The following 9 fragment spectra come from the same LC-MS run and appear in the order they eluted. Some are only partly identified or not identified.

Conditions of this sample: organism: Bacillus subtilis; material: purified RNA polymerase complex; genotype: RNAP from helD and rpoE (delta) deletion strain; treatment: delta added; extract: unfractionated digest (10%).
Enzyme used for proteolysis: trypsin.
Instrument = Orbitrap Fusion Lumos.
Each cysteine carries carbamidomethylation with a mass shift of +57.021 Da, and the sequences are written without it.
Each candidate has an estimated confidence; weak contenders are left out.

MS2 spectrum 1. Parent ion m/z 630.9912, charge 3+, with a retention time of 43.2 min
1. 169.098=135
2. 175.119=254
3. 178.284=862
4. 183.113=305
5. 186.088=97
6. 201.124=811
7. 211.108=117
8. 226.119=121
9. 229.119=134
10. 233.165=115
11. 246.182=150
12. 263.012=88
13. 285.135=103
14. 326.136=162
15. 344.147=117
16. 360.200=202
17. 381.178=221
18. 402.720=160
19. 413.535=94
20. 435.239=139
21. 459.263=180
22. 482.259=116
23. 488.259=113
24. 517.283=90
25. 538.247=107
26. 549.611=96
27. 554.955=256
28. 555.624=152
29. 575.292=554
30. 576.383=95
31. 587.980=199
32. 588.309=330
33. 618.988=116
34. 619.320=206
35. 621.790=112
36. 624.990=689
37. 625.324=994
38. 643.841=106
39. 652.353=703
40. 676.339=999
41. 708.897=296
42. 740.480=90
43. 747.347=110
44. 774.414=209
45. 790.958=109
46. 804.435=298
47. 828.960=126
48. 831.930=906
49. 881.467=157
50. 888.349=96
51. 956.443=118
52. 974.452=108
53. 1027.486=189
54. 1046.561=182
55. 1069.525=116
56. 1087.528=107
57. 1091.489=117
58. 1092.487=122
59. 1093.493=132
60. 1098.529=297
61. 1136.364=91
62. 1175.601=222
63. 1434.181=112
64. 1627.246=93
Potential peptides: {"EVDMLKEELKTSQGQR": "99%"}
Identified fragments:
1. 169.098=135 (unassigned)
2. 175.119=254 (y1)
3. 178.284=862 (unassigned)
4. 183.113=305 (unassigned)
5. 186.088=97 (int QG)
6. 201.124=811 (a2)
7. 211.108=117 (b2-H2O)
8. 226.119=121 (unassigned)
9. 229.119=134 (b2)
10. 233.165=115 (unassigned)
11. 246.182=150 (unassigned)
12. 263.012=88 (unassigned)
13. 285.135=103 (unassigned)
14. 326.136=162 (b3-H2O)
15. 344.147=117 (b3)
16. 360.200=202 (y3)
17. 381.178=221 (unassigned)
18. 402.720=160 (y7++)
19. 413.535=94 (unassigned)
20. 435.239=139 (unassigned)
21. 459.263=180 (y8++)
22. 482.259=116 (unassigned)
23. 488.259=113 (y4)
24. 517.283=90 (unassigned)
25. 538.247=107 (unassigned)
26. 549.611=96 (unassigned)
27. 554.955=256 (y14+++)
28. 555.624=152 (unassigned)
29. 575.292=554 (y5)
30. 576.383=95 (unassigned)
31. 587.980=199 (y15+++)
32. 588.309=330 (y10++)
33. 618.988=116 (unassigned)
34. 619.320=206 (unassigned)
35. 621.790=112 (unassigned)
36. 624.990=689 (precursor-H2O+++)
37. 625.324=994 (precursor-H2O+++ iso1)
38. 643.841=106 (y11-NH3++)
39. 652.353=703 (y11++)
40. 676.339=999 (y6)
41. 708.897=296 (y12++)
42. 740.480=90 (unassigned)
43. 747.347=110 (unassigned)
44. 774.414=209 (y13++)
45. 790.958=109 (unassigned)
46. 804.435=298 (y7)
47. 828.960=126 (unassigned)
48. 831.930=906 (y14++)
49. 881.467=157 (y15++)
50. 888.349=96 (unassigned)
51. 956.443=118 (b8-H2O)
52. 974.452=108 (b8)
53. 1027.486=189 (unassigned)
54. 1046.561=182 (y9)
55. 1069.525=116 (b9-H2O)
56. 1087.528=107 (b9)
57. 1091.489=117 (unassigned)
58. 1092.487=122 (unassigned)
59. 1093.493=132 (unassigned)
60. 1098.529=297 (unassigned)
61. 1136.364=91 (unassigned)
62. 1175.601=222 (y10)
63. 1434.181=112 (unassigned)
64. 1627.246=93 (unassigned)

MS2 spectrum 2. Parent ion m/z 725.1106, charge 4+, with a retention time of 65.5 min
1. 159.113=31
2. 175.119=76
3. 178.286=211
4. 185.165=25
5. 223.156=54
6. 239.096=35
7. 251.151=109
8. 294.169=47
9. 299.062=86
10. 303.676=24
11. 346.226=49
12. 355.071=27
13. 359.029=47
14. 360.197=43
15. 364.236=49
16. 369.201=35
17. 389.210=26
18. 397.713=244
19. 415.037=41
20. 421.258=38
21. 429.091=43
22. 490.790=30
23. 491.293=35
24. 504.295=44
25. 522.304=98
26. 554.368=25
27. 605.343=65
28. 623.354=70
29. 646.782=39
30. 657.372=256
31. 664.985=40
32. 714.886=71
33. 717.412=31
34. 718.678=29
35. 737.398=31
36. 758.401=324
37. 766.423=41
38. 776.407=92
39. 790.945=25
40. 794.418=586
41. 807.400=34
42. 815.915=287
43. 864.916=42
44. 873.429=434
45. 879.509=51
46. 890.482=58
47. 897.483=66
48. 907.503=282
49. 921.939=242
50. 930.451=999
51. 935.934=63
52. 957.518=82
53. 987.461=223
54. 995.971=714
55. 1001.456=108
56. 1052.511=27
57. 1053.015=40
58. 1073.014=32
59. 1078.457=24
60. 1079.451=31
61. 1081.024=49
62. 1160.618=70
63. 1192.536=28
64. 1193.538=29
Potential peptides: {"HLLGTTNGLMNDDSDSIRPEEIKWR": "99%"}
Identified fragments:
1. 159.113=31 (unassigned)
2. 175.119=76 (y1)
3. 178.286=211 (unassigned)
4. 185.165=25 (unassigned)
5. 223.156=54 (a2)
6. 239.096=35 (unassigned)
7. 251.151=109 (b2)
8. 294.169=47 (unassigned)
9. 299.062=86 (unassigned)
10. 303.676=24 (unassigned)
11. 346.226=49 (b3-H2O)
12. 355.071=27 (unassigned)
13. 359.029=47 (unassigned)
14. 360.197=43 (b7-H2O++)
15. 364.236=49 (b3)
16. 369.201=35 (b7++)
17. 389.210=26 (unassigned)
18. 397.713=244 (b8++)
19. 415.037=41 (unassigned)
20. 421.258=38 (b4)
21. 429.091=43 (unassigned)
22. 490.790=30 (unassigned)
23. 491.293=35 (unassigned)
24. 504.295=44 (b5-H2O)
25. 522.304=98 (b5)
26. 554.368=25 (unassigned)
27. 605.343=65 (b6-H2O)
28. 623.354=70 (b6)
29. 646.782=39 (unassigned)
30. 657.372=256 (y10++)
31. 664.985=40 (unassigned)
32. 714.886=71 (y11++)
33. 717.412=31 (unassigned)
34. 718.678=29 (unassigned)
35. 737.398=31 (b7)
36. 758.401=324 (y12++)
37. 766.423=41 (a8)
38. 776.407=92 (b8-H2O)
39. 790.945=25 (unassigned)
40. 794.418=586 (b8)
41. 807.400=34 (y13-NH3++)
42. 815.915=287 (y13++)
43. 864.916=42 (y14-NH3++)
44. 873.429=434 (y14++)
45. 879.509=51 (a9)
46. 890.482=58 (b9-NH3)
47. 897.483=66 (unassigned)
48. 907.503=282 (b9)
49. 921.939=242 (y15-NH3++)
50. 930.451=999 (y15++)
51. 935.934=63 (unassigned)
52. 957.518=82 (y7)
53. 987.461=223 (y16-NH3++)
54. 995.971=714 (y16++)
55. 1001.456=108 (unassigned)
56. 1052.511=27 (y17++)
57. 1053.015=40 (y17++ iso1)
58. 1073.014=32 (unassigned)
59. 1078.457=24 (unassigned)
60. 1079.451=31 (unassigned)
61. 1081.024=49 (y18++)
62. 1160.618=70 (unassigned)
63. 1192.536=28 (unassigned)
64. 1193.538=29 (unassigned)

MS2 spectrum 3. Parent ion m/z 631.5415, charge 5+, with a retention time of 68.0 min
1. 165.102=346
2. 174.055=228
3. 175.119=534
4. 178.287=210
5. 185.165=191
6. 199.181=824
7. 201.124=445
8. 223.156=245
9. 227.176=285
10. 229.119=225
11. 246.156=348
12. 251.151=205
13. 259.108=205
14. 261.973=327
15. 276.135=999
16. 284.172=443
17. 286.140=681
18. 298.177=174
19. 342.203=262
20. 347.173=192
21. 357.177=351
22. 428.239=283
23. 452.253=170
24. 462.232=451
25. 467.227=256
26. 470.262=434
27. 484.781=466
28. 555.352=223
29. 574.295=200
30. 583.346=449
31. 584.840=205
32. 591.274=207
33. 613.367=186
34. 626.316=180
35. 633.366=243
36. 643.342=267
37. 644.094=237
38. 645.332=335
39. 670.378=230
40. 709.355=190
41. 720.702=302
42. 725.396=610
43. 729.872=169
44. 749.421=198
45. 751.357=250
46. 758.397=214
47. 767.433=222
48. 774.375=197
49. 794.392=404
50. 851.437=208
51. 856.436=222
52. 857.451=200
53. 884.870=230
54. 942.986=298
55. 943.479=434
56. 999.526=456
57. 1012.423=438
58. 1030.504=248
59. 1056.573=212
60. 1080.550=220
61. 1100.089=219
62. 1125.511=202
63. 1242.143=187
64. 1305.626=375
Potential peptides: {"SQEIGQITDSITGIAAQTNLLALNAAIEAAR": "35%"}
Identified fragments:
1. 165.102=346 (unassigned)
2. 174.055=228 (unassigned)
3. 175.119=534 (y1)
4. 178.287=210 (unassigned)
5. 185.165=191 (unassigned)
6. 199.181=824 (unassigned)
7. 201.124=445 (unassigned)
8. 223.156=245 (unassigned)
9. 227.176=285 (unassigned)
10. 229.119=225 (unassigned)
11. 246.156=348 (y2)
12. 251.151=205 (unassigned)
13. 259.108=205 (unassigned)
14. 261.973=327 (unassigned)
15. 276.135=999 (unassigned)
16. 284.172=443 (unassigned)
17. 286.140=681 (unassigned)
18. 298.177=174 (unassigned)
19. 342.203=262 (unassigned)
20. 347.173=192 (unassigned)
21. 357.177=351 (unassigned)
22. 428.239=283 (unassigned)
23. 452.253=170 (unassigned)
24. 462.232=451 (unassigned)
25. 467.227=256 (unassigned)
26. 470.262=434 (unassigned)
27. 484.781=466 (unassigned)
28. 555.352=223 (unassigned)
29. 574.295=200 (unassigned)
30. 583.346=449 (unassigned)
31. 584.840=205 (unassigned)
32. 591.274=207 (unassigned)
33. 613.367=186 (y12++)
34. 626.316=180 (unassigned)
35. 633.366=243 (unassigned)
36. 643.342=267 (unassigned)
37. 644.094=237 (unassigned)
38. 645.332=335 (unassigned)
39. 670.378=230 (unassigned)
40. 709.355=190 (unassigned)
41. 720.702=302 (unassigned)
42. 725.396=610 (unassigned)
43. 729.872=169 (unassigned)
44. 749.421=198 (unassigned)
45. 751.357=250 (unassigned)
46. 758.397=214 (unassigned)
47. 767.433=222 (unassigned)
48. 774.375=197 (unassigned)
49. 794.392=404 (unassigned)
50. 851.437=208 (unassigned)
51. 856.436=222 (unassigned)
52. 857.451=200 (unassigned)
53. 884.870=230 (unassigned)
54. 942.986=298 (unassigned)
55. 943.479=434 (unassigned)
56. 999.526=456 (unassigned)
57. 1012.423=438 (unassigned)
58. 1030.504=248 (unassigned)
59. 1056.573=212 (unassigned)
60. 1080.550=220 (unassigned)
61. 1100.089=219 (unassigned)
62. 1125.511=202 (unassigned)
63. 1242.143=187 (unassigned)
64. 1305.626=375 (unassigned)

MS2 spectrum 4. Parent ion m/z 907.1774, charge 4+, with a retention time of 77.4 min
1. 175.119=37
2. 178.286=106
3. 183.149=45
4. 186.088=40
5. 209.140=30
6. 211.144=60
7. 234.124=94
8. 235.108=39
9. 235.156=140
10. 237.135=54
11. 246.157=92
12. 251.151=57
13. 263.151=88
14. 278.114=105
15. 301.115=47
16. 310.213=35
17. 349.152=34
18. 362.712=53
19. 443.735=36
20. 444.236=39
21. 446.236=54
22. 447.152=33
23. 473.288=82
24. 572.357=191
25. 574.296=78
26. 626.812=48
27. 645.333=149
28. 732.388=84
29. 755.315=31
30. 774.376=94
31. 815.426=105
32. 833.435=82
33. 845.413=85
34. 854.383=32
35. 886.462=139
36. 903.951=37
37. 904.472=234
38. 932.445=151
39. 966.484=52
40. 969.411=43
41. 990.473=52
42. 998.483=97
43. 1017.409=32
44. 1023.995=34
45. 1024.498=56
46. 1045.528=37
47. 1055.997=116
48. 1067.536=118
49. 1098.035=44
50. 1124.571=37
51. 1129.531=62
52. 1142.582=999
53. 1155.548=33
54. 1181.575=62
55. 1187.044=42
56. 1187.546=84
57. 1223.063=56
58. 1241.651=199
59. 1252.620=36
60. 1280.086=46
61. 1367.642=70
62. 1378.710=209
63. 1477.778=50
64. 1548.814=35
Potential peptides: no confident match

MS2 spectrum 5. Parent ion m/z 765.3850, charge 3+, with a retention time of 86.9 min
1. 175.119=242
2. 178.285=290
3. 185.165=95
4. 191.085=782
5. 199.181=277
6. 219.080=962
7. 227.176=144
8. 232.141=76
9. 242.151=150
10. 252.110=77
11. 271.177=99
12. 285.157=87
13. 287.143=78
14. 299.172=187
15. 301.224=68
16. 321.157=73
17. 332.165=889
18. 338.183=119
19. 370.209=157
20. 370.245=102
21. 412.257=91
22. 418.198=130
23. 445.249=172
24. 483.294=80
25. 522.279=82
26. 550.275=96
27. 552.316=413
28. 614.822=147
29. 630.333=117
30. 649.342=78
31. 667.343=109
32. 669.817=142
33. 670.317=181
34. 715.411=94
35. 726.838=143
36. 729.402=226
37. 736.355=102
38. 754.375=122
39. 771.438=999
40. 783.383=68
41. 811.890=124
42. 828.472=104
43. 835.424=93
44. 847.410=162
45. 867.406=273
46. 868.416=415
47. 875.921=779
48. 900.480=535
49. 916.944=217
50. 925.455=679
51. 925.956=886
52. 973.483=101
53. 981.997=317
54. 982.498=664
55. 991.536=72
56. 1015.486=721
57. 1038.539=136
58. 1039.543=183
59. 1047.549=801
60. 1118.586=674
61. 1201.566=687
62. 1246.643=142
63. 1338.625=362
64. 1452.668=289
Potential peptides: {"SMIIVGAGINHWFNSDTIYR": "99%"}
Identified fragments:
1. 175.119=242 (y1)
2. 178.285=290 (unassigned)
3. 185.165=95 (unassigned)
4. 191.085=782 (a2)
5. 199.181=277 (int II-CO)
6. 219.080=962 (b2)
7. 227.176=144 (int II)
8. 232.141=76 (unassigned)
9. 242.151=150 (int AGI)
10. 252.110=77 (int NH)
11. 271.177=99 (unassigned)
12. 285.157=87 (int GIN)
13. 287.143=78 (unassigned)
14. 299.172=187 (int GAGI)
15. 301.224=68 (unassigned)
16. 321.157=73 (y2-NH3)
17. 332.165=889 (b3)
18. 338.183=119 (y2)
19. 370.209=157 (unassigned)
20. 370.245=102 (unassigned)
21. 412.257=91 (unassigned)
22. 418.198=130 (unassigned)
23. 445.249=172 (b4)
24. 483.294=80 (unassigned)
25. 522.279=82 (unassigned)
26. 550.275=96 (unassigned)
27. 552.316=413 (y4)
28. 614.822=147 (unassigned)
29. 630.333=117 (unassigned)
30. 649.342=78 (unassigned)
31. 667.343=109 (y5)
32. 669.817=142 (y10++)
33. 670.317=181 (y10++ iso1)
34. 715.411=94 (unassigned)
35. 726.838=143 (y11++)
36. 729.402=226 (b8)
37. 736.355=102 (unassigned)
38. 754.375=122 (y6)
39. 771.438=999 (unassigned)
40. 783.383=68 (y12++)
41. 811.890=124 (y13++)
42. 828.472=104 (unassigned)
43. 835.424=93 (unassigned)
44. 847.410=162 (y14++)
45. 867.406=273 (y15-NH3++)
46. 868.416=415 (y7)
47. 875.921=779 (y15++)
48. 900.480=535 (unassigned)
49. 916.944=217 (y16-NH3++)
50. 925.455=679 (y16++)
51. 925.956=886 (y16++ iso1)
52. 973.483=101 (y17-NH3++)
53. 981.997=317 (y17++)
54. 982.498=664 (y17++ iso1)
55. 991.536=72 (unassigned)
56. 1015.486=721 (y8)
57. 1038.539=136 (y18++)
58. 1039.543=183 (unassigned)
59. 1047.549=801 (unassigned)
60. 1118.586=674 (unassigned)
61. 1201.566=687 (y9)
62. 1246.643=142 (unassigned)
63. 1338.625=362 (y10)
64. 1452.668=289 (y11)

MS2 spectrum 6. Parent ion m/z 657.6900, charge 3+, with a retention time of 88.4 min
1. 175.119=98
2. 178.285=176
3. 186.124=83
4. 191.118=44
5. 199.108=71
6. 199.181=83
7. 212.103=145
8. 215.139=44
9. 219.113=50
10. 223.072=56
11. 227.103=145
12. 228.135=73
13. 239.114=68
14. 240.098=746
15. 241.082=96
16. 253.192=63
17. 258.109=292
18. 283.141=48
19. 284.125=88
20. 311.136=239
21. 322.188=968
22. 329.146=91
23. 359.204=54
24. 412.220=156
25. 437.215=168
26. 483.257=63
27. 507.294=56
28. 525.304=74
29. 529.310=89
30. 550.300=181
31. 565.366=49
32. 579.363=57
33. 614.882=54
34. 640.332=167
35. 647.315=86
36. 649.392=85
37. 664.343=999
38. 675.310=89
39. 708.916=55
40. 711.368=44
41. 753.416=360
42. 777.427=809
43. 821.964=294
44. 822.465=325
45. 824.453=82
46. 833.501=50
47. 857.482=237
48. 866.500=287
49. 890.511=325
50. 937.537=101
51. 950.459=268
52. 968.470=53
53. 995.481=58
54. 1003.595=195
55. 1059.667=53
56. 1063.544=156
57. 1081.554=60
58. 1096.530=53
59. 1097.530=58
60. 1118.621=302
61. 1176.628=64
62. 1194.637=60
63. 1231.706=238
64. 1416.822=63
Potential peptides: {"EQAPEGKLDLLINLDFR": "99%"}
Identified fragments:
1. 175.119=98 (y1)
2. 178.285=176 (unassigned)
3. 186.124=83 (int GK)
4. 191.118=44 (unassigned)
5. 199.108=71 (int PE-CO)
6. 199.181=83 (unassigned)
7. 212.103=145 (unassigned)
8. 215.139=44 (unassigned)
9. 219.113=50 (y3++)
10. 223.072=56 (unassigned)
11. 227.103=145 (int PE)
12. 228.135=73 (int IN)
13. 239.114=68 (unassigned)
14. 240.098=746 (b2-H2O)
15. 241.082=96 (b2-NH3)
16. 253.192=63 (unassigned)
17. 258.109=292 (b2)
18. 283.141=48 (unassigned)
19. 284.125=88 (int PEG)
20. 311.136=239 (b3-H2O)
21. 322.188=968 (y2)
22. 329.146=91 (b3)
23. 359.204=54 (unassigned)
24. 412.220=156 (int PEGK)
25. 437.215=168 (y3)
26. 483.257=63 (unassigned)
27. 507.294=56 (unassigned)
28. 525.304=74 (int PEGKL)
29. 529.310=89 (unassigned)
30. 550.300=181 (y4)
31. 565.366=49 (unassigned)
32. 579.363=57 (unassigned)
33. 614.882=54 (unassigned)
34. 640.332=167 (int PEGKLD)
35. 647.315=86 (y5-NH3)
36. 649.392=85 (unassigned)
37. 664.343=999 (y5)
38. 675.310=89 (unassigned)
39. 708.916=55 (y12++)
40. 711.368=44 (unassigned)
41. 753.416=360 (unassigned)
42. 777.427=809 (y6)
43. 821.964=294 (y14++)
44. 822.465=325 (y14++ iso1)
45. 824.453=82 (unassigned)
46. 833.501=50 (unassigned)
47. 857.482=237 (y15++)
48. 866.500=287 (unassigned)
49. 890.511=325 (y7)
50. 937.537=101 (unassigned)
51. 950.459=268 (b9-H2O)
52. 968.470=53 (b9)
53. 995.481=58 (unassigned)
54. 1003.595=195 (y8)
55. 1059.667=53 (unassigned)
56. 1063.544=156 (b10-H2O)
57. 1081.554=60 (b10)
58. 1096.530=53 (unassigned)
59. 1097.530=58 (unassigned)
60. 1118.621=302 (y9)
61. 1176.628=64 (b11-H2O)
62. 1194.637=60 (b11)
63. 1231.706=238 (y10)
64. 1416.822=63 (y12)

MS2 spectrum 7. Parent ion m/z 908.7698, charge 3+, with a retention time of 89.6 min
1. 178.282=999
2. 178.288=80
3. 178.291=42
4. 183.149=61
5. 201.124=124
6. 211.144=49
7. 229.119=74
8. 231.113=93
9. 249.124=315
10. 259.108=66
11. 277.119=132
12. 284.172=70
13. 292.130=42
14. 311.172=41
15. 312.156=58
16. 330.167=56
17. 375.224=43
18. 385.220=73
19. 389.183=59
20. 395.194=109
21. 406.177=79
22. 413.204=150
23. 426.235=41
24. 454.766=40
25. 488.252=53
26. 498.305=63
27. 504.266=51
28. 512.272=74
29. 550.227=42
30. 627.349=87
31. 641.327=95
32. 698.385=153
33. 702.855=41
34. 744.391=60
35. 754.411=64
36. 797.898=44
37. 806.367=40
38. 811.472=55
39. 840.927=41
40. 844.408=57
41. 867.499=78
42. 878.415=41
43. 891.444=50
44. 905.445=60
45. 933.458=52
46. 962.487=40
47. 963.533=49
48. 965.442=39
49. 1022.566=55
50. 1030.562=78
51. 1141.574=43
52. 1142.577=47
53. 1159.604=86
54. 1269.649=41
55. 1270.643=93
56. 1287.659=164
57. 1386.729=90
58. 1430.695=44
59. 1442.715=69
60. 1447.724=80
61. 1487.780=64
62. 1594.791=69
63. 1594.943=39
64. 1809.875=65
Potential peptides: {"EFFGSSQLSQFMNQANPLAELTHK": "90%"}
Identified fragments:
1. 178.282=999 (unassigned)
2. 178.288=80 (unassigned)
3. 178.291=42 (unassigned)
4. 183.149=61 (unassigned)
5. 201.124=124 (unassigned)
6. 211.144=49 (unassigned)
7. 229.119=74 (unassigned)
8. 231.113=93 (unassigned)
9. 249.124=315 (a2)
10. 259.108=66 (b2-H2O)
11. 277.119=132 (b2)
12. 284.172=70 (y2)
13. 292.130=42 (int FGS)
14. 311.172=41 (unassigned)
15. 312.156=58 (unassigned)
16. 330.167=56 (unassigned)
17. 375.224=43 (unassigned)
18. 385.220=73 (y3)
19. 389.183=59 (unassigned)
20. 395.194=109 (unassigned)
21. 406.177=79 (b3-H2O)
22. 413.204=150 (unassigned)
23. 426.235=41 (unassigned)
24. 454.766=40 (y8++)
25. 488.252=53 (unassigned)
26. 498.305=63 (y4)
27. 504.266=51 (unassigned)
28. 512.272=74 (unassigned)
29. 550.227=42 (b5-H2O)
30. 627.349=87 (y5)
31. 641.327=95 (unassigned)
32. 698.385=153 (y6)
33. 702.855=41 (unassigned)
34. 744.391=60 (unassigned)
35. 754.411=64 (unassigned)
36. 797.898=44 (unassigned)
37. 806.367=40 (unassigned)
38. 811.472=55 (y7)
39. 840.927=41 (unassigned)
40. 844.408=57 (unassigned)
41. 867.499=78 (unassigned)
42. 878.415=41 (b8-H2O)
43. 891.444=50 (unassigned)
44. 905.445=60 (unassigned)
45. 933.458=52 (unassigned)
46. 962.487=40 (y17-H2O++)
47. 963.533=49 (unassigned)
48. 965.442=39 (b9-H2O)
49. 1022.566=55 (y9)
50. 1030.562=78 (unassigned)
51. 1141.574=43 (unassigned)
52. 1142.577=47 (unassigned)
53. 1159.604=86 (unassigned)
54. 1269.649=41 (unassigned)
55. 1270.643=93 (unassigned)
56. 1287.659=164 (unassigned)
57. 1386.729=90 (unassigned)
58. 1430.695=44 (unassigned)
59. 1442.715=69 (unassigned)
60. 1447.724=80 (unassigned)
61. 1487.780=64 (unassigned)
62. 1594.791=69 (unassigned)
63. 1594.943=39 (unassigned)
64. 1809.875=65 (unassigned)

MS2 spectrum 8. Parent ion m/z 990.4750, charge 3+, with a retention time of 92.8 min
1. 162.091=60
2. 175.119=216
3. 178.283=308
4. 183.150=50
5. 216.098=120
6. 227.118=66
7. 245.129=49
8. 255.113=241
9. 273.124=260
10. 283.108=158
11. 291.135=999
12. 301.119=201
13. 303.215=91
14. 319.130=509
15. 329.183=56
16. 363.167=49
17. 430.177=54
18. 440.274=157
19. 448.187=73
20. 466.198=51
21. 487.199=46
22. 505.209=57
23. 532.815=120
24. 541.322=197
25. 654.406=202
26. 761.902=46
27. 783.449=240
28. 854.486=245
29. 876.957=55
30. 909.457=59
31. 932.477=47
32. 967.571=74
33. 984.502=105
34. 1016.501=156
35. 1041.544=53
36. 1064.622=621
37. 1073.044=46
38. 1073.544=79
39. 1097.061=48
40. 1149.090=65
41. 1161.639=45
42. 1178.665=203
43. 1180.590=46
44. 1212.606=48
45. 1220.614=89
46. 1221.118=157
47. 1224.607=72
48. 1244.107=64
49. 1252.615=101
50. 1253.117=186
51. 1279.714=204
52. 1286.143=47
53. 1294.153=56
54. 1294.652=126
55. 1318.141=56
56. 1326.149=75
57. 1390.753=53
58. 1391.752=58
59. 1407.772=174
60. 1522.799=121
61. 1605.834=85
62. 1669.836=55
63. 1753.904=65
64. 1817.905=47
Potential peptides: {"EFFESSQLSQFM[Oxidation]DQANPLAELTHKR": "90%"}
Identified fragments:
1. 162.091=60 (unassigned)
2. 175.119=216 (y1)
3. 178.283=308 (unassigned)
4. 183.150=50 (unassigned)
5. 216.098=120 (unassigned)
6. 227.118=66 (unassigned)
7. 245.129=49 (unassigned)
8. 255.113=241 (unassigned)
9. 273.124=260 (unassigned)
10. 283.108=158 (unassigned)
11. 291.135=999 (unassigned)
12. 301.119=201 (unassigned)
13. 303.215=91 (y2)
14. 319.130=509 (unassigned)
15. 329.183=56 (int SQL)
16. 363.167=49 (int SQF)
17. 430.177=54 (unassigned)
18. 440.274=157 (y3)
19. 448.187=73 (unassigned)
20. 466.198=51 (unassigned)
21. 487.199=46 (unassigned)
22. 505.209=57 (unassigned)
23. 532.815=120 (y9++)
24. 541.322=197 (y4)
25. 654.406=202 (y5)
26. 761.902=46 (unassigned)
27. 783.449=240 (y6)
28. 854.486=245 (y7)
29. 876.957=55 (unassigned)
30. 909.457=59 (unassigned)
31. 932.477=47 (unassigned)
32. 967.571=74 (y8)
33. 984.502=105 (unassigned)
34. 1016.501=156 (unassigned)
35. 1041.544=53 (unassigned)
36. 1064.622=621 (y9)
37. 1073.044=46 (unassigned)
38. 1073.544=79 (unassigned)
39. 1097.061=48 (unassigned)
40. 1149.090=65 (unassigned)
41. 1161.639=45 (y10-NH3)
42. 1178.665=203 (y10)
43. 1180.590=46 (unassigned)
44. 1212.606=48 (unassigned)
45. 1220.614=89 (unassigned)
46. 1221.118=157 (unassigned)
47. 1224.607=72 (unassigned)
48. 1244.107=64 (unassigned)
49. 1252.615=101 (unassigned)
50. 1253.117=186 (unassigned)
51. 1279.714=204 (unassigned)
52. 1286.143=47 (unassigned)
53. 1294.153=56 (unassigned)
54. 1294.652=126 (unassigned)
55. 1318.141=56 (unassigned)
56. 1326.149=75 (unassigned)
57. 1390.753=53 (unassigned)
58. 1391.752=58 (unassigned)
59. 1407.772=174 (unassigned)
60. 1522.799=121 (unassigned)
61. 1605.834=85 (unassigned)
62. 1669.836=55 (unassigned)
63. 1753.904=65 (unassigned)
64. 1817.905=47 (unassigned)

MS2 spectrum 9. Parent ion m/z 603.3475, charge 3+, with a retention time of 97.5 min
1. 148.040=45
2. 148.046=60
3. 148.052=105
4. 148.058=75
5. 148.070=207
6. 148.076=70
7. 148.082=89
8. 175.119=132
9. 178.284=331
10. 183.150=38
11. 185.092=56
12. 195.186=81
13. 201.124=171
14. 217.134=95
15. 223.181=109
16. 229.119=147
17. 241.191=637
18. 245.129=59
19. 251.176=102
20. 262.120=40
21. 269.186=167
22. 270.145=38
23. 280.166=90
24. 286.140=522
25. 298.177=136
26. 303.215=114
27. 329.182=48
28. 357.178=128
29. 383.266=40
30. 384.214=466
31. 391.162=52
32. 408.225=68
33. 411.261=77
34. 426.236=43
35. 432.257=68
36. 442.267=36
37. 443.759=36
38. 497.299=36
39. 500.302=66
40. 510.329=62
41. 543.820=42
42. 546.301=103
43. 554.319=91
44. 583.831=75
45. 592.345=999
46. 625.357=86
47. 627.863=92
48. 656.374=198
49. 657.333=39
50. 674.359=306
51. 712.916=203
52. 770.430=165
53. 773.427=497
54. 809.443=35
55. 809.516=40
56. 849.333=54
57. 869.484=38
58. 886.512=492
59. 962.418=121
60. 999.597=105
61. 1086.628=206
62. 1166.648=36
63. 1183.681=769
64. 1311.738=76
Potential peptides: no confident match